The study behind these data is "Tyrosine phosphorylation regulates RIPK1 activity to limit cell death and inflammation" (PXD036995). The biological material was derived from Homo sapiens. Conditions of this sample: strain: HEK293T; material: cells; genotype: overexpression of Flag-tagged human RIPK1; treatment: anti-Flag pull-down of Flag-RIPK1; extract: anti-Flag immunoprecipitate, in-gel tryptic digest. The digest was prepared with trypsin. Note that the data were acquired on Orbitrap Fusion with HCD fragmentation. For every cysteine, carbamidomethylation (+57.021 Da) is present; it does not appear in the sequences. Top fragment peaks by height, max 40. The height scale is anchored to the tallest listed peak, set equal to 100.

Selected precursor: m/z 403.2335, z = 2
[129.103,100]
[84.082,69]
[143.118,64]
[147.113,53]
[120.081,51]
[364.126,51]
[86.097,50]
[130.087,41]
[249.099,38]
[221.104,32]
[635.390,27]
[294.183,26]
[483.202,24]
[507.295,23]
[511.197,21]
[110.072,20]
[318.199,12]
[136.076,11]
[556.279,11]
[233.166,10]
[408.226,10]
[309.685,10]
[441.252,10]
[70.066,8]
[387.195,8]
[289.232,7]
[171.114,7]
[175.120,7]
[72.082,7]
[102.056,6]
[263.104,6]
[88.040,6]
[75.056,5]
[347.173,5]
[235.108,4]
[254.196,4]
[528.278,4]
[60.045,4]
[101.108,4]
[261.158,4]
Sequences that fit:
* LFQGVNK, probability 85%
* another sequence or form, probability 15%
Modified residues: none; Intensity explained: 46%; Bonds covered: 2 of 6; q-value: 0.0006; From protein: GRB10-interacting GYF protein 2 (GIGYF2, Q6Y7W6); Protein positions: 1124-1130; Protein's organism: Homo sapiens; Measured neutral mass: 804.452 Da; Residues whose order the peaks leave open: L1-F2, Q3-N6
Peak labels: {"147.113": "y1", "261.158": "b2", "129.103": "y1-H2O", "130.087": "y1-NH3", "528.278": "b5-NH3", "233.166": "a2", "72.082": "Imm-V", "84.082": "Imm-K-NH3", "86.097": "Imm-L/I", "101.108": "Imm-K", "120.081": "Imm-F"}